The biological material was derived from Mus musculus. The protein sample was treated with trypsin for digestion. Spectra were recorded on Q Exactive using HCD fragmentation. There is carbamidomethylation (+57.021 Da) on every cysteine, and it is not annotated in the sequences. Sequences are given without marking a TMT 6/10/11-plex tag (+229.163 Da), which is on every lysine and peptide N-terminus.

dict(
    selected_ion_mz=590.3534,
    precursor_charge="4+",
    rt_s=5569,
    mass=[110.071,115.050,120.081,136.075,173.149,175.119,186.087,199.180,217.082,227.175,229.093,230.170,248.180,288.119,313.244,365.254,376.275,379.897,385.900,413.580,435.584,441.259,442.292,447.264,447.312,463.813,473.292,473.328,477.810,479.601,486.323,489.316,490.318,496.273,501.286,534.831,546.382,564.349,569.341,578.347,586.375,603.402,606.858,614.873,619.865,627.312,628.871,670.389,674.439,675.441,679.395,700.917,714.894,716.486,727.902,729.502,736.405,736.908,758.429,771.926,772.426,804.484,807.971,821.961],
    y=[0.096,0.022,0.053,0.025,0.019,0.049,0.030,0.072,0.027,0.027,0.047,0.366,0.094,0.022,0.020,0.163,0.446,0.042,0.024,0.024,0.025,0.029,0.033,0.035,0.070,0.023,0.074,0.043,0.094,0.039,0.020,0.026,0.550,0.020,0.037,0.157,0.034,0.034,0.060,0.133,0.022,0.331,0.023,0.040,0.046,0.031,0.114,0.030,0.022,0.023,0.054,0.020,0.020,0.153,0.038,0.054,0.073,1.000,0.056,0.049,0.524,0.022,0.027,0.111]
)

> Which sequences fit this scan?
AAKPGANSTTDAVLLNK
Estimated confidence: 99%
Other possibilities: nothing close

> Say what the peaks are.
186.087 -> int. AN | 199.180 -> int. LL-CO | 217.082 -> int. TD | 227.175 -> int. LL | 230.170 -> intact tag | 288.119 -> int. TDA | 365.254 -> b3++ | 376.275 -> y1 | 442.292 -> b5++ | 473.292 -> y2-NH3 | 477.810 -> b6++ | 490.318 -> y2 | 534.831 -> b7++ | 569.341 -> b8-H2O++ | 578.347 -> b8++ | 586.375 -> y3-NH3 | 603.402 -> y3 | 619.865 -> b9-H2O++ | 628.871 -> b9++ | 670.389 -> b10-H2O++ | 679.395 -> b10++ | 716.486 -> y4 | 727.902 -> b11-H2O++ | 729.502 -> b3 | 736.908 -> b11++ | 772.426 -> b12++ | 821.961 -> b13++

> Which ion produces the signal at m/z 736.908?
What appears at m/z 736.908 is b11++, namely the first 11 residues (AAKPGANSTTD), charge 2+.

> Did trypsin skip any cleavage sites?
The peptide contains none.